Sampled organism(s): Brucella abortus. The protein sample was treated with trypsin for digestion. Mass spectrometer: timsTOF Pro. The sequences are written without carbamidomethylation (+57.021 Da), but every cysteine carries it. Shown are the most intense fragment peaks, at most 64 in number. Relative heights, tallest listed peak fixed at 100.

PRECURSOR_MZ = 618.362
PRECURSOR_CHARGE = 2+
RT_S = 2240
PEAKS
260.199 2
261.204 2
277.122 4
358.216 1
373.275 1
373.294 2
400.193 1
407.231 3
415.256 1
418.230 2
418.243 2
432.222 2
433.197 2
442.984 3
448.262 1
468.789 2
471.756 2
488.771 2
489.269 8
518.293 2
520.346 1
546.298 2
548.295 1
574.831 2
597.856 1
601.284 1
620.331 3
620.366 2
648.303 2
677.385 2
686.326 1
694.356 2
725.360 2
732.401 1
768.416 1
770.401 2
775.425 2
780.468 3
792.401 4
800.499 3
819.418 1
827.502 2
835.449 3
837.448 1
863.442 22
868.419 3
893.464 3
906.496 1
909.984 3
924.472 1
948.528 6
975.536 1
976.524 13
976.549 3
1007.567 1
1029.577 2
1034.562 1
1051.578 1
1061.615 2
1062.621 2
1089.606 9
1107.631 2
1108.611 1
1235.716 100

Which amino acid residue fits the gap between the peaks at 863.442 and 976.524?
The two peaks differ by 113.082; this matches leucine or isoleucine (L/I), residue mass 113.084.

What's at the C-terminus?
The residue is lysine (K).

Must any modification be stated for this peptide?
No, none to report.

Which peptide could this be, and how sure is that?
ALDRYPFLLK (0.99)

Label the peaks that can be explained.
260.199 [y2+], 373.275 [y3+], 520.346 [y4+], 780.468 [y6+], 468.789 [y7++], 1051.578 [y8+], 863.442 [b7+], 432.222 [b7++], 976.524 [b8+], 488.771 [b8++], 1089.606 [b9+], 1034.562 [y8-NH3+], 835.449 [a7+], 948.528 [a8+], 1061.615 [a9+], 1235.716 [precursor+], 1062.621 [a9+ isotope]

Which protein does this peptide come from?
CydA, cytochrome d ubiquinol oxidase, subunit I (cydA, Q577R6), residues 420 to 429.

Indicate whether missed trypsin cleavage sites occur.
missed=1; after R4.